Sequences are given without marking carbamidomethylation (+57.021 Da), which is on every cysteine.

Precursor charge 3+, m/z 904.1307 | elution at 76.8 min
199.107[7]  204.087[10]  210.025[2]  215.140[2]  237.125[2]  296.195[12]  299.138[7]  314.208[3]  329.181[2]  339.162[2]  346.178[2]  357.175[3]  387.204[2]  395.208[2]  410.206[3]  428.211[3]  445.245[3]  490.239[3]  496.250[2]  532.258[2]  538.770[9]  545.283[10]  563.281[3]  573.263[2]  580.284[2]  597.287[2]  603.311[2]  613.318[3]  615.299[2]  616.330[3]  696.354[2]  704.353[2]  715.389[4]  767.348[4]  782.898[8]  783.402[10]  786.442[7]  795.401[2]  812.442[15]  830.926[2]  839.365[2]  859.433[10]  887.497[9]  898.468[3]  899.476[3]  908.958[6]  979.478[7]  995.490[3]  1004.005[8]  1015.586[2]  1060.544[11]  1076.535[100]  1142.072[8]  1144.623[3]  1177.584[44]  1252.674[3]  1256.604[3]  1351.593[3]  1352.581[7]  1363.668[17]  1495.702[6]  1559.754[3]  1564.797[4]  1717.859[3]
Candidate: TPSAAYLW[+3.9949]VGTGASEAEKTGAQELLR
ID confidence: fairly high
Not ruled out: none in contention
Calculated monoisotopic mass: 2709.3610 Da
Share of listed intensity explained: 34%
Backbone bonds with an ion: 13 of 25
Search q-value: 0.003
Source protein: Gelsolin (GSN, P06396)
Protein positions: 598-623
Protein's organism: Homo sapiens
Measured neutral mass: 2709.370 Da
Interpreted peaks:
b2: 199.107
a4: 329.181
b4-H2O: 339.162
b4: 357.175
b5-H2O: 410.206
b5: 428.211
b6-H2O: 573.263
PSAAYL internal: 603.311
b7: 704.353
y7: 786.442
y16++: 830.926
y17++: 859.433
y8: 887.497
y18++: 908.958
y19-NH3++: 995.490
y19++: 1004.005
y9: 1015.586
y20++: 1060.544
y21++: 1142.072
y10: 1144.623
y22++: 1177.584
b15: 1495.702
y17: 1717.859

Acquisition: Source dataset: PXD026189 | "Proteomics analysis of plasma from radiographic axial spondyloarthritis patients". Material from Homo sapiens was analysed. Plasma proteomics of biologic-naive axial spondyloarthritis patients before and during treatment with the TNF inhibitor adalimumab, sampled at baseline, day 3-5, week 2 and week 14. Patients were classified as responders or non-responders by ASAS20 at week 14 to find markers of treatment effect and response. Sample conditions: material: depleted plasma; time: baseline; treatment: none (pre-treatment); clinical group: axial spondyloarthritis, responder. Protein digestion was performed with trypsin. The instrument in this experiment was Q Exactive HF.